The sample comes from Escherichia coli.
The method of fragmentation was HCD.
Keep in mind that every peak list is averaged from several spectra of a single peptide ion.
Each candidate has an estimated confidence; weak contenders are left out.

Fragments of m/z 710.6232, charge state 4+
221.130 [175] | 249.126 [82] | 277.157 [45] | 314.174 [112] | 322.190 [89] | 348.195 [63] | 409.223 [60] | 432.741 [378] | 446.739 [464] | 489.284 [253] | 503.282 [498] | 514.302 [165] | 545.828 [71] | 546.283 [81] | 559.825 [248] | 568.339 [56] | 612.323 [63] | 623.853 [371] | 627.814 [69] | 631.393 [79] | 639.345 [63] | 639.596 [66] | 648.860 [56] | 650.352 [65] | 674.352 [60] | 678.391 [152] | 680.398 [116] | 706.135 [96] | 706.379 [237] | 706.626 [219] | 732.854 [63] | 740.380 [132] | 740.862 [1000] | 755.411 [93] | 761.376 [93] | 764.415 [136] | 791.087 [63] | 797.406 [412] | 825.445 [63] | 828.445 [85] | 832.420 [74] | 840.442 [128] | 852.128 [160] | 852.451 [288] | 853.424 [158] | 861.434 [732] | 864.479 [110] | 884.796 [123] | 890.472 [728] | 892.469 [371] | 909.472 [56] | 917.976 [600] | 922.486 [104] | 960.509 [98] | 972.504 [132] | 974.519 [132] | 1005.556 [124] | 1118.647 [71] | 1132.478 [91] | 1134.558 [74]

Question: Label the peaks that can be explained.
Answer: 322.190 y(2), 409.223 y(3), 446.739 b(8)²⁺, 503.282 b(9)²⁺, 546.283 y(4), 559.825 b(10)²⁺, 612.323 y(15)³⁺, 623.853 b(11)²⁺, 627.814 y(10)²⁺, 639.345 y(21)⁴⁺, 639.596 y(21)⁴⁺ iso1, 680.398 b(12)²⁺, 706.379 precursor-NH3⁴⁺, 706.626 precursor-NH3⁴⁺ iso1, 740.862 y(12)²⁺, 755.411 b(7), 761.376 y(6), 797.406 y(13)²⁺, 828.445 y(20)³⁺, 832.420 y(7), 852.128 y(21)³⁺, 852.451 y(21)³⁺ iso1, 861.434 y(14)²⁺, 864.479 a(8), 890.472 y(22)³⁺, 892.469 b(8), 917.976 y(15)²⁺, 974.519 y(16)²⁺, 1005.556 b(9), 1118.647 b(10)

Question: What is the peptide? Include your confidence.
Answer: GIDALREHLLQLPEREHASQHSFR (prob. 0.99)